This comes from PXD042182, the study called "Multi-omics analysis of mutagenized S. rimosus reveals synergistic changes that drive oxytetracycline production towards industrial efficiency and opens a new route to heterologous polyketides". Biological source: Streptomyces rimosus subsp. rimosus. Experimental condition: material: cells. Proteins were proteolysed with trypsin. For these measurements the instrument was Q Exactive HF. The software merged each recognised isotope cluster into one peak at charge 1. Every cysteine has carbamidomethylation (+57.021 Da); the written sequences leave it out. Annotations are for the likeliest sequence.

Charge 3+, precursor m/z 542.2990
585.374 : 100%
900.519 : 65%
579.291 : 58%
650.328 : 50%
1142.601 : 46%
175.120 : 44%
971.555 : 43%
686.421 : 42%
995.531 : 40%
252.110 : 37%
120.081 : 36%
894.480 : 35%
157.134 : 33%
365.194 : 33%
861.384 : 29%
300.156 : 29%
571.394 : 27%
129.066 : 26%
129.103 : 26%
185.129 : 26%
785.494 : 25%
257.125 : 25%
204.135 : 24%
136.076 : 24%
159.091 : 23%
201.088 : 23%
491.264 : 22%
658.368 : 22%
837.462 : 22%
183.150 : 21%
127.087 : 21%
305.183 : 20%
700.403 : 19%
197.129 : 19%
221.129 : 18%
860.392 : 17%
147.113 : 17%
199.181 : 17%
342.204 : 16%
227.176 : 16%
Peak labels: 175.120: y1 +R; 585.374: y5; 700.403: y6 +D; 837.462: y7 +H; 894.480: y8 +G; 995.531: y9 +T; 1142.601: y10 +F; 129.066: b2 +GA; 257.125: b3 +Q; 120.081: imm F
First choice: GAQLIFTGHDPSLLR
Certainty: confident, 99%
Modified residues: none; Formula: C73H117N21O21; Monoisotopic mass: 1623.8733 Da; Bonds covered: 9 of 14; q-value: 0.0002; Protein: ATPase AAA-type core domain-containing protein (SRIMR7_20865, A0ABY3Z2W4); Location: 330-344; Protein's organism: Streptomyces rimosus; Precursor neutral mass: 1623.875 Da; Order taken from the database: G1-A2, P11-L14